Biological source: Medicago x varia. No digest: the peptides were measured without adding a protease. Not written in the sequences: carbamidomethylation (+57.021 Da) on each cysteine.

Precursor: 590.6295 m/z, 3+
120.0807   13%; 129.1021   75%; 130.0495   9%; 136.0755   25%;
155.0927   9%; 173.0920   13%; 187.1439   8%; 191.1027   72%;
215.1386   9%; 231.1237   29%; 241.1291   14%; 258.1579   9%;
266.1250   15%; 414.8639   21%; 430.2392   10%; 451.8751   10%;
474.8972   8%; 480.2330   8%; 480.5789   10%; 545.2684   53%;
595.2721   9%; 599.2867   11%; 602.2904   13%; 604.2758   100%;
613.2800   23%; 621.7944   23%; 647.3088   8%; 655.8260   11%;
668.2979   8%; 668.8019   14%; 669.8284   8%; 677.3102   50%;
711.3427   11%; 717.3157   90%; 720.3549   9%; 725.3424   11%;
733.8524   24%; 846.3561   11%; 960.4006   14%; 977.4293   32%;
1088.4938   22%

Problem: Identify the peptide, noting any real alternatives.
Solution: TRTADGDEGGKHQLITA
Assignment confidence: secure

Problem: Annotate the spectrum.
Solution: 191.1027 -> y2, 258.1579 -> b2, 430.2392 -> b4, 545.2684 -> b5, 602.2904 -> b6, 717.3157 -> b7, 846.3561 -> b8, 960.4006 -> b10, 1088.4938 -> b11, 613.2800 -> b12^2+, 677.3102 -> b13^2+, 733.8524 -> b14^2+, 173.0920 -> y2-H2O, 241.1291 -> b2-NH3, 604.2758 -> b12-H2O^2+, 668.2979 -> b13-H2O^2+, 668.8019 -> b13-NH3^2+, 725.3424 -> b14-NH3^2+, 187.1439 -> internal IT-CO, 215.1386 -> internal IT, 266.1250 -> internal HQ

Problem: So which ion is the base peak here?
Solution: The identity of the m/z 604.2758 peak is b12-H2O^2+: the first 12 residues (TRTADGDEGGKH), charge 2+ after loss of water.

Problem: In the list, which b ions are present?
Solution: b2, b4, b5, b6, b7, b8, b10, b11, b12, b13 and b14.